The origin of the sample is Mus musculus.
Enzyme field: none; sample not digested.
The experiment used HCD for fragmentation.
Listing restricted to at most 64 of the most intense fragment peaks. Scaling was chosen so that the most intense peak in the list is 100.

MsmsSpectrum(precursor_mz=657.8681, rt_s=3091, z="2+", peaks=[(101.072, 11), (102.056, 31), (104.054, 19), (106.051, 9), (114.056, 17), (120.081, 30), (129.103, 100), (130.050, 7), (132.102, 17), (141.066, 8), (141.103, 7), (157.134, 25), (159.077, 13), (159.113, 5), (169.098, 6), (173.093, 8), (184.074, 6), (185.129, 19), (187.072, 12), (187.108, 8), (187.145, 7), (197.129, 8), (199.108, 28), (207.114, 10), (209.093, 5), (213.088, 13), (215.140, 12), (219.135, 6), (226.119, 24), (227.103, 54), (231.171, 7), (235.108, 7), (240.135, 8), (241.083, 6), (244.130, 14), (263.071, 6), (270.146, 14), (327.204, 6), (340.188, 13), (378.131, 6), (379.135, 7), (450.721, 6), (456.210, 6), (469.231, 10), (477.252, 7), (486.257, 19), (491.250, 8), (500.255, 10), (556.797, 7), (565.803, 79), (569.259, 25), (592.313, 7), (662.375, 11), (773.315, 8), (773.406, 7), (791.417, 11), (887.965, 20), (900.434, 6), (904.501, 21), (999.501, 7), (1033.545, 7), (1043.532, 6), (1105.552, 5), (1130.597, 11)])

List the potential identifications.
* IAPELESKESVL - 99%

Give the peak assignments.
102.056 [imm(E)] | 132.102 [y1] | 157.134 [a2] | 185.129 [b2] | 231.171 [y2] | 340.188 [int(PEL)] | 469.231 [int(PELE)] | 556.797 [y10-H2O++] | 565.803 [y10++] | 592.313 [b11++] | 662.375 [y6] | 773.406 [y7-H2O] | 791.417 [y7] | 904.501 [y8] | 1033.545 [y9] | 1130.597 [y10]

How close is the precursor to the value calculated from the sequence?
That is an error of +10.5 ppm, since the calculated m/z is 657.8612.